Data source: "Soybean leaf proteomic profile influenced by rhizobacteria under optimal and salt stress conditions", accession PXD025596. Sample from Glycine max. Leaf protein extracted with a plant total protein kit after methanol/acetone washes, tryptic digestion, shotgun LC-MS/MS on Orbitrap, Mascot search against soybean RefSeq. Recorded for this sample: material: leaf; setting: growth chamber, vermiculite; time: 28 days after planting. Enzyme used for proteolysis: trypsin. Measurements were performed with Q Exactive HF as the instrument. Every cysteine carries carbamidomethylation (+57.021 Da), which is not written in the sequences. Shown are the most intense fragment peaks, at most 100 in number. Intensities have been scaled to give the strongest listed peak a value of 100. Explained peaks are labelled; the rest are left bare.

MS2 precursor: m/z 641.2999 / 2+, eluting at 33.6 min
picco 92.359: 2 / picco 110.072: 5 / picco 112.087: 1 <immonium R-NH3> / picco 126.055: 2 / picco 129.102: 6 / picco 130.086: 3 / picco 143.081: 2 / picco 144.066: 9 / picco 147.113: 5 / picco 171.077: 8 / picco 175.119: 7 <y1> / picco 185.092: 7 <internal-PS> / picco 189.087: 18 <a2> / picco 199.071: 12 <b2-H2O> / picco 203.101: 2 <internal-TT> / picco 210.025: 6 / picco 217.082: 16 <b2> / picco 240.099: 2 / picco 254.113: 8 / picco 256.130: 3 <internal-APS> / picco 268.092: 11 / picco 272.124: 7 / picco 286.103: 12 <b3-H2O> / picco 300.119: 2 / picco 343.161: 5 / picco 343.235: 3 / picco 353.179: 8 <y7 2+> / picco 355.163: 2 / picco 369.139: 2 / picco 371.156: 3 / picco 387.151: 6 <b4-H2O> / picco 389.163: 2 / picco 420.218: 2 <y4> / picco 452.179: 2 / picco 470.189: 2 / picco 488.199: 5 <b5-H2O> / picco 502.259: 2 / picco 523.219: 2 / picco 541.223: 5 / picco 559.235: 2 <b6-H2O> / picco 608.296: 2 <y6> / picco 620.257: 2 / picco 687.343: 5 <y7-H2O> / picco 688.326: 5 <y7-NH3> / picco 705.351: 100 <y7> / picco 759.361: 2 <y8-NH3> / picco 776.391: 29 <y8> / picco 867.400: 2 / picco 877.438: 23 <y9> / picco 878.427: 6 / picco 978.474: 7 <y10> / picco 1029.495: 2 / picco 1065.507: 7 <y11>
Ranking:
#1 DTSTTAPSTTSGR (secure, 99%)
Mods: none
Chemical formula: C49H84N16O24
Calculated mass: 1280.5844 Da
Mass error: +0.6 ppm
Matched intensity: 70%
Bond coverage: 8 of 12
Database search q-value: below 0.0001
Residues the ladder does not order: D1-T2, S8-T9, T10-G12